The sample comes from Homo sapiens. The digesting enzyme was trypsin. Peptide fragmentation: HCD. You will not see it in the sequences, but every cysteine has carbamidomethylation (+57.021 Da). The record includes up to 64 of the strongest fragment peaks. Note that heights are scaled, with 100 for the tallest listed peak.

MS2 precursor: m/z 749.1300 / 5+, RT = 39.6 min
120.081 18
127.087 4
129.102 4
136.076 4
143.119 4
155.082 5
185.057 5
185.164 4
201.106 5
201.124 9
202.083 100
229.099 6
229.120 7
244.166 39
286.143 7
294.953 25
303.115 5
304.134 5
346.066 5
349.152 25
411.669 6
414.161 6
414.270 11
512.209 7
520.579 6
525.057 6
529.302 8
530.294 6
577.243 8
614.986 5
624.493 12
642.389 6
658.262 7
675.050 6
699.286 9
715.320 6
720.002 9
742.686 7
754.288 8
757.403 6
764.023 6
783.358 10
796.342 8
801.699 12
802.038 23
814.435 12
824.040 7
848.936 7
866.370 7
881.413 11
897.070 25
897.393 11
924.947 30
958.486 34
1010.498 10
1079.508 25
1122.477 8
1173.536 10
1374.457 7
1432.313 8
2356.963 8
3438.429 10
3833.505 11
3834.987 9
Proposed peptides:
* SNFPMGPGSDGPMGGMGGMEPHHM(+15.99)NGSLGSGDIDGLPK, less likely
* SNFPMGPGSDGPMGGM(+15.99)GGMEPHHMNGSLGSGDIDGLPK, less likely
* SNFPMGPGSDGPMGGMGGM(+15.99)EPHHMNGSLGSGDIDGLPK, less likely
* SNFPMGPGSDGPM(+15.99)GGMGGMEPHHMNGSLGSGDIDGLPK, less likely
Taxon: Homo sapiens
Labelled peaks, taking the likeliest candidate:
- 202.083: b2
- 244.166: y2
- 958.486: y10
- 349.152: b3
- 120.081: imm(F)
- 814.435: y8
- 414.270: y4
- 529.302: y5
- 577.243: b5
- 286.143: internal GDI
- 757.403: y7
- 642.389: y6
- 414.161: internal PGSDG
- 303.115: internal GGMG
- 185.057: b2-NH3
- 129.102: y1-H2O